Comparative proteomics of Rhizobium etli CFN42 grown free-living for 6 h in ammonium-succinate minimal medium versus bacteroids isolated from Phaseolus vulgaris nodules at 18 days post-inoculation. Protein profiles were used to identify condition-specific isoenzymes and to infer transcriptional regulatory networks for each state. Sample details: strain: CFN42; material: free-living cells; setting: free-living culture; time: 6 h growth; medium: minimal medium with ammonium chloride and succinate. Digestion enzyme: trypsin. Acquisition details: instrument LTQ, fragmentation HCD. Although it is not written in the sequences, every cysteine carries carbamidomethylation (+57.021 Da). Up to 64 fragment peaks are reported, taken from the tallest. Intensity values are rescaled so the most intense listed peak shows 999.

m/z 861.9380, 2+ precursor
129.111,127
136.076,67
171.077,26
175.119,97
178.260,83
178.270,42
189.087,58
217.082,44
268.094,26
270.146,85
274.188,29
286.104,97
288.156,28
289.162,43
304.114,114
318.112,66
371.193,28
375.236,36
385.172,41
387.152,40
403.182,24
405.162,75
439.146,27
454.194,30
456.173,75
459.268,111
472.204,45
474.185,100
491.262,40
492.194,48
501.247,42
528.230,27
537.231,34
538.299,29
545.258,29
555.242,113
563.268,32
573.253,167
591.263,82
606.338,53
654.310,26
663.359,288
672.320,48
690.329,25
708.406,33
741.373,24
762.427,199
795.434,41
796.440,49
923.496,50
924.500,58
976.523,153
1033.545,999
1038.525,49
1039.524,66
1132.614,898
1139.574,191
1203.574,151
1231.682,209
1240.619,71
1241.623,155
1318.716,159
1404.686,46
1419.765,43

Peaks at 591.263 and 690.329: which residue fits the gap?
The two peaks differ by 99.066; this matches valine (V), residue mass 99.068.

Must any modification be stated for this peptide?
Negative.

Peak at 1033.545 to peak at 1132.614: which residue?
The distance between the peaks is 99.069, which fits the residue mass of valine (V), 99.068.

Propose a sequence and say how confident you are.
TSDTSVVGDVVGFGINR [0.99]

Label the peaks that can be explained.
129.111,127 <?>
136.076,67 <?>
171.077,26 <b2-H2O>
175.119,97 <y1>
178.260,83 <?>
178.270,42 <?>
189.087,58 <b2>
217.082,44 <int(DT)>
268.094,26 <?>
270.146,85 <int(TSV-H2O)>
274.188,29 <?>
286.104,97 <b3-H2O>
288.156,28 <int(TSV)>
289.162,43 <y2>
304.114,114 <b3>
318.112,66 <?>
371.193,28 <int(VVGD)>
375.236,36 <?>
385.172,41 <?>
387.152,40 <b4-H2O>
403.182,24 <int(DTSV)>
405.162,75 <b4>
439.146,27 <?>
454.194,30 <?>
456.173,75 <?>
459.268,111 <y4>
472.204,45 <?>
474.185,100 <b5-H2O>
491.262,40 <?>
492.194,48 <b5>
501.247,42 <?>
528.230,27 <?>
537.231,34 <?>
538.299,29 <?>
545.258,29 <?>
555.242,113 <?>
563.268,32 <a6>
573.253,167 <b6-H2O>
591.263,82 <b6>
606.338,53 <y5>
654.310,26 <?>
663.359,288 <y6>
672.320,48 <b7-H2O>
690.329,25 <b7>
708.406,33 <?>
741.373,24 <?>
762.427,199 <y7>
795.434,41 <?>
796.440,49 <?>
923.496,50 <?>
924.500,58 <?>
976.523,153 <y9>
1033.545,999 <y10>
1038.525,49 <?>
1039.524,66 <?>
1132.614,898 <y11>
1139.574,191 <?>
1203.574,151 <?>
1231.682,209 <y12>
1240.619,71 <?>
1241.623,155 <?>
1318.716,159 <y13>
1404.686,46 <?>
1419.765,43 <y14>

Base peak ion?
Identity of m/z 1033.545: y10 - the last 10 residues (GDVVGFGINR), charge 1+.

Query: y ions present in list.
y1, y2, y4, y5, y6, y7, y9, y10, y11, y12, y13 and y14.

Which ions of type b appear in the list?
b2, b3, b4, b5, b6 and b7.